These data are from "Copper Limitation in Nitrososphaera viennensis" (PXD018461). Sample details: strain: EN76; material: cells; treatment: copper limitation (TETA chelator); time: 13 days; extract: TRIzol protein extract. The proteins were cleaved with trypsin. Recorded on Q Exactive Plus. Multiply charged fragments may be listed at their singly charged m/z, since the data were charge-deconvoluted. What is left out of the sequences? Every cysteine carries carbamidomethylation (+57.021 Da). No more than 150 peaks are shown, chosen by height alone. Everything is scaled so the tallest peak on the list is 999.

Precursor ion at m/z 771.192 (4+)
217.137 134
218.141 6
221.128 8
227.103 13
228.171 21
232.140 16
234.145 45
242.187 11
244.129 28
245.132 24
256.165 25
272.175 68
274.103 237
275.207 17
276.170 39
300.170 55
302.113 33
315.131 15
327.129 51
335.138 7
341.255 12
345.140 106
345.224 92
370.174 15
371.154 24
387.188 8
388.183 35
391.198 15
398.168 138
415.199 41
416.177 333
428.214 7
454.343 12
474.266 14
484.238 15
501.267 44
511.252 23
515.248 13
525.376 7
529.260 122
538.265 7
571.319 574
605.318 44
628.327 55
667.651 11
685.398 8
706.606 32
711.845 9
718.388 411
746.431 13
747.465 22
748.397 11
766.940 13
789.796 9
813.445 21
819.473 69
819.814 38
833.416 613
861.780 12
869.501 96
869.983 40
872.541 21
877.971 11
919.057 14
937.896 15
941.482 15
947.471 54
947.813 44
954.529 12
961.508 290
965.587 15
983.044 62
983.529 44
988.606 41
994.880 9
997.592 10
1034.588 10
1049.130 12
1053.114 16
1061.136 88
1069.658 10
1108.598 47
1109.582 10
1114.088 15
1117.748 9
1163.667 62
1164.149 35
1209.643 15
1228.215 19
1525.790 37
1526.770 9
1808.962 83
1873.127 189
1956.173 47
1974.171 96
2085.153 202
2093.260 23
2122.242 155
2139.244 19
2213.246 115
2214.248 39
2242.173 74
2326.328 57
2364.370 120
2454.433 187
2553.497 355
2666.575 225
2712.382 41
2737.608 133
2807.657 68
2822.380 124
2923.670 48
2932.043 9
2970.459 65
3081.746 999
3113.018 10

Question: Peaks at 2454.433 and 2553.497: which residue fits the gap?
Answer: The gap amounts to 99.064; the matching residue is valine (V) at residue mass 99.068.

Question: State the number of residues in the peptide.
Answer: It has 28 residues.

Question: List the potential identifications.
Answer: TGDAAIVKIKPVRPLAIETFKDFPEIGR, almost certain

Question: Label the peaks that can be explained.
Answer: 227.103 -> PE internal, 228.171 -> VK internal, 232.140 -> y2, 242.187 -> KI internal, 244.129 -> KD internal, 256.165 -> AAI internal, 274.103 -> b3, 276.170 -> FK internal, 315.131 -> GDAA internal, 327.129 -> b4-18, 341.255 -> IVK internal, 345.140 -> b4, 345.224 -> y3, 388.183 -> a5, 391.198 -> FKD internal, 398.168 -> b5-18, 416.177 -> b5, 474.266 -> y4, 501.267 -> a6, 511.252 -> b6-18, 529.260 -> b6, 538.265 -> FKDF internal, 571.319 -> y5, 605.318 -> y10^2, 628.327 -> b7, 718.388 -> y6, 766.940 -> p-17^4, 833.416 -> y7, 869.501 -> b9, 872.541 -> b17^2, 961.508 -> y8, 997.592 -> b10, 1061.136 -> b20^2, 1163.667 -> y20^2, 1873.127 -> b18, 1956.173 -> b19-18, 1974.171 -> b19, 2085.153 -> y18, 2213.246 -> y19, 2214.248 -> y19 13C, 2326.328 -> y20, 2364.370 -> b22, 2454.433 -> y21, 2553.497 -> y22, 2666.575 -> y23, 2737.608 -> y24, 2923.670 -> y26, 3081.746 -> p

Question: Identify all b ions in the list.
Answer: b3, b4, b5, b6, b7, b9, b10, b17, b18, b19, b20 and b22.